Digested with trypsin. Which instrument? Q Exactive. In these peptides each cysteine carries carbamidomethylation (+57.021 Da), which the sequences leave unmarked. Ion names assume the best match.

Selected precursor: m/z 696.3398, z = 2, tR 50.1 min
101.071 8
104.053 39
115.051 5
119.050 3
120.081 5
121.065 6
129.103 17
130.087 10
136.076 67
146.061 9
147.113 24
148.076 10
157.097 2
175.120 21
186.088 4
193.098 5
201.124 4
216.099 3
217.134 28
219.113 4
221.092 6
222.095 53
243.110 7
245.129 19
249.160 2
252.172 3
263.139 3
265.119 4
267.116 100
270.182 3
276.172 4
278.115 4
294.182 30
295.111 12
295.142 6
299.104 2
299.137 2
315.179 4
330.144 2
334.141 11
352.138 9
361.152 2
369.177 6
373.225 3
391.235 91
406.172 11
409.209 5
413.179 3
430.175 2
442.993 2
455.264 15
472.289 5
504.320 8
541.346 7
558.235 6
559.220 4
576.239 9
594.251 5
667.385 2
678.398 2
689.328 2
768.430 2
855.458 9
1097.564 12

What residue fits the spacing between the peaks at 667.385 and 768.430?
The residue mass of threonine (T) is 101.048, which matches the gap of 101.045.

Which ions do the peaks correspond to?
m/z 101.071: imm(Q)
m/z 104.053: imm(M)
m/z 115.051: internal-GG
m/z 120.081: imm(F)
m/z 129.103: y1-H2O
m/z 130.087: y1-NH3
m/z 136.076: imm(Y)
m/z 147.113: y1
m/z 186.088: internal-GQ
m/z 193.098: internal-YG-CO
m/z 216.099: internal-QS
m/z 217.134: internal-PF-CO
m/z 221.092: internal-YG
m/z 243.110: internal-GGQ
m/z 245.129: internal-PF
m/z 265.119: internal-TY
m/z 267.116: a2
m/z 276.172: y2-H2O
m/z 278.115: internal-YGG
m/z 294.182: y2
m/z 295.111: b2
m/z 330.144: internal-GGQS
m/z 373.225: y3-H2O
m/z 391.235: y3
m/z 406.172: internal-YGGQ
m/z 504.320: y4
m/z 667.385: y5
m/z 768.430: y6
m/z 855.458: y7
m/z 1097.564: y10

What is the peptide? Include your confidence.
MYGGQSTYIPFK
P(correct): 99%

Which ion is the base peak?
m/z 267.116 is identified as a2, representing the first 2 residues (MY), charge 1+, minus CO.

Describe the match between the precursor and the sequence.
+4.3 ppm, based on a calculated m/z of 696.3368.